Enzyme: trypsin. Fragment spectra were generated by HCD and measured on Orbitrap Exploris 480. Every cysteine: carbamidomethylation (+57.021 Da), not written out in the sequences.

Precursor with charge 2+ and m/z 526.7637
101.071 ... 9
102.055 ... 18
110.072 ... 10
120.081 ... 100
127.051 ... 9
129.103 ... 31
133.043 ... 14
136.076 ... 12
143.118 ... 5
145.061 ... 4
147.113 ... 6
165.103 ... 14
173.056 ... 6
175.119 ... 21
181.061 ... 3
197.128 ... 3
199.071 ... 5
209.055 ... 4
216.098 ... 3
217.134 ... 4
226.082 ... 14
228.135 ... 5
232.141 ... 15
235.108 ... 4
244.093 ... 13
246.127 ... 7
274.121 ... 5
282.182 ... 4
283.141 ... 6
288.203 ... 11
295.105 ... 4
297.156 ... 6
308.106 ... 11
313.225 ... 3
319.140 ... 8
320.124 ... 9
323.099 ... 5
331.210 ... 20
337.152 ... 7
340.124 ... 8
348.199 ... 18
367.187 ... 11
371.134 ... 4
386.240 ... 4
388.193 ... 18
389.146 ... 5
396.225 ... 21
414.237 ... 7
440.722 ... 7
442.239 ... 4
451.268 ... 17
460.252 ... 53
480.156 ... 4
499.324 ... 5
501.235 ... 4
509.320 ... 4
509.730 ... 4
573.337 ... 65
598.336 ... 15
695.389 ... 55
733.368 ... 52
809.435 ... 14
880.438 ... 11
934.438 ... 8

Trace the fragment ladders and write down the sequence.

The 2+ precursor at m/z 526.7637 corresponds to a neutral mass of 1051.513 Da.

From the C-terminus, the y series, with water plus one proton (19.018) as its origin:
y1 175.119: +156.101 = R
y2 288.203: +113.084 = L/I
y3 451.268: +163.065 = Y
y4 598.336: +147.068 = F
y5 695.389: +97.053 = P
y6 809.435: +114.046 = N
The last y ion falls 243.09 short of MH+, which corresponds to a gap consistent with D + Q, or E + N, or G + W

Partial sequence: [243.09]NPFYLR. L = Leu or Ile.

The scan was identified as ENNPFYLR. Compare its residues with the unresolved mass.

EN weighs 243.086, for the gap of 243.09.
Its calculated mass is 1051.509 Da, and the precursor gives 1051.513.

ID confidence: 99%
Ions assigned: 175.119 [y1], 288.203 [y2], 451.268 [y3], 598.336 [y4], 695.389 [y5], 348.199 [y5++], 809.435 [y6], 244.093 [b2], 226.082 [b2-H2O], 340.124 [b3-H2O], 102.055 [a1], 216.098 [a2], 120.081 [imm F], 136.076 [imm Y]